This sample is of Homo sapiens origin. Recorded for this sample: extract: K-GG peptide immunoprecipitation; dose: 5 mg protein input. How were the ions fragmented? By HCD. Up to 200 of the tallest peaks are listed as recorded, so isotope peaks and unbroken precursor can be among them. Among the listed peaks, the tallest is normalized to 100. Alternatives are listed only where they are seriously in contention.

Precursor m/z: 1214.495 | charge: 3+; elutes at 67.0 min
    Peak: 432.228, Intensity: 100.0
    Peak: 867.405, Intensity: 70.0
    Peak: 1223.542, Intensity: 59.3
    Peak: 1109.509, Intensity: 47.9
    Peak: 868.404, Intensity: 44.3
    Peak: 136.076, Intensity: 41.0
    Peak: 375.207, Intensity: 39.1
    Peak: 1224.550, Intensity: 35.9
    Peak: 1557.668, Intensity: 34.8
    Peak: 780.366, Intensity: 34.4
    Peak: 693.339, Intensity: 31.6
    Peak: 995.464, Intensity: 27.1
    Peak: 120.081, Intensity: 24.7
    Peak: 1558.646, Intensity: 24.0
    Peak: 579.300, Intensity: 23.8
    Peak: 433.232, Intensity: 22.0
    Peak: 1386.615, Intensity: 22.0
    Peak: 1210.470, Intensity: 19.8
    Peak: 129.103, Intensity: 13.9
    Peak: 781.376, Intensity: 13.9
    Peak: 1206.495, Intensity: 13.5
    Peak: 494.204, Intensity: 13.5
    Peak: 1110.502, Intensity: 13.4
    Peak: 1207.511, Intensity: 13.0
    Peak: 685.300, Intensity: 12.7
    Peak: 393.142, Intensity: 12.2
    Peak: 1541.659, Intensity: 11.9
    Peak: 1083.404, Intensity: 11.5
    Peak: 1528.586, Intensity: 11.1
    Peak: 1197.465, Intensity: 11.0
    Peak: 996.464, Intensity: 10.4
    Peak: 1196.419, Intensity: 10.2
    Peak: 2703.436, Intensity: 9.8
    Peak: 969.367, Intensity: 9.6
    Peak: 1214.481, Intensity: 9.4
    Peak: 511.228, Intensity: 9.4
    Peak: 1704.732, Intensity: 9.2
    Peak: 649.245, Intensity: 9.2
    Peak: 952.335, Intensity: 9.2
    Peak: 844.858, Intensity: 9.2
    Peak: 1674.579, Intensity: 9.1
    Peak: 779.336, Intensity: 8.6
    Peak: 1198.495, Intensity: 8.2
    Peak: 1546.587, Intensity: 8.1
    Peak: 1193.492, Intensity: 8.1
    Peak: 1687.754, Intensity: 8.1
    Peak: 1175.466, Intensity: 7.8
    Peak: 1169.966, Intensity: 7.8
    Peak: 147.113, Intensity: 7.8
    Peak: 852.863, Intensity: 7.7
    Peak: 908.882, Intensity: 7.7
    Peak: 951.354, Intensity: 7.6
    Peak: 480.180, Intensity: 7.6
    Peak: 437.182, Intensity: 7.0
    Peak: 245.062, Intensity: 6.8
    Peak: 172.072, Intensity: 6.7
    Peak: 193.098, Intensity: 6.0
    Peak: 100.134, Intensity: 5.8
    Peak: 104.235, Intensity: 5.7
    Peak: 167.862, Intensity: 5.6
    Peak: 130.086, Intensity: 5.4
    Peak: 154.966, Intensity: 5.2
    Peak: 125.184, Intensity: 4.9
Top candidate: GYNGFGNDGSNFGGGGSYNDFGNYNNQSSNFGPMK - 90%
Molecular formula: C156H209N45O56S | Monoisotopic mass: 3640.4611 Da | Matched intensity: 75% | Measured neutral mass: 3640.463 Da | Order taken from the database: G1-S10, G13-D20, G22-N23, P33-M34
Peak annotations: 432.228 y4, 867.405 y8, 1223.542 y11, 1109.509 y10, 868.404 y8 isotope, 136.076 imm Y, 375.207 y3, 1224.550 y11 isotope, 1557.668 y14, 780.366 y7, 693.339 y6, 995.464 y9, 120.081 imm F, 579.300 y5, 433.232 y4 isotope, 1386.615 y12, 129.103 y1-H2O, 781.376 y7 isotope, 1206.495 y23^2, 685.300 y12-NH3^2, 393.142 int YND, 1083.404 b11, 1528.586 b17-NH3, 996.464 y9 isotope, 969.367 b10, 1704.732 y15, 952.335 b10-NH3, 779.336 y14^2, 147.113 y1, 852.863 y15^2, 951.354 b10-H2O, 172.072 int NG, 193.098 a2, 130.086 y1-NH3